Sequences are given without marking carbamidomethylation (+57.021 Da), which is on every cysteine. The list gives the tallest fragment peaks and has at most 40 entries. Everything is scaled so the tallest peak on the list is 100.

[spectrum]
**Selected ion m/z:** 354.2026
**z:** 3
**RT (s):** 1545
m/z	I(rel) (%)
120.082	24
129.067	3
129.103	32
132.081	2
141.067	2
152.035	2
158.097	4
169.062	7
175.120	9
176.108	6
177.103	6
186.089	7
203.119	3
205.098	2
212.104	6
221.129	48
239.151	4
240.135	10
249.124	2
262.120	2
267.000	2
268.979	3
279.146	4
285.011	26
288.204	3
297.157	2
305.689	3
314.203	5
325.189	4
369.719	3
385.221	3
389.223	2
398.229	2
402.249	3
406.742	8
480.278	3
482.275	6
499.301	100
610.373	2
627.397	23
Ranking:
1. TFGQKPNLR (prob. 99%)
Mass error: +3.2 ppm
Bond coverage: 7 of 8
Protein match: Podocan (PODN, Q7Z5L7)
Location: 186-194
Species: Homo sapiens
Fragment ions:
| m/z | ion |
|---|---|
| 120.082 | imm(F) |
| 175.120 | y1+ |
| 177.103 | internal FG-CO |
| 186.089 | internal GQ |
| 205.098 | internal FG |
| 212.104 | internal PN |
| 221.129 | a2+ |
| 249.124 | b2+ |
| 288.204 | y2+ |
| 305.689 | y5-NH3++ |
| 314.203 | y5++ |
| 325.189 | internal PNL |
| 369.719 | y6-NH3++ |
| 385.221 | y3-NH3+ |
| 398.229 | y7-NH3++ |
| 402.249 | y3+ |
| 406.742 | y7++ |
| 480.278 | y8++ |
| 482.275 | y4-NH3+ |
| 499.301 | y4+ |
| 610.373 | y5-NH3+ |
| 627.397 | y5+ |

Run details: Species sampled: Homo sapiens. Precursor fragmentation: HCD.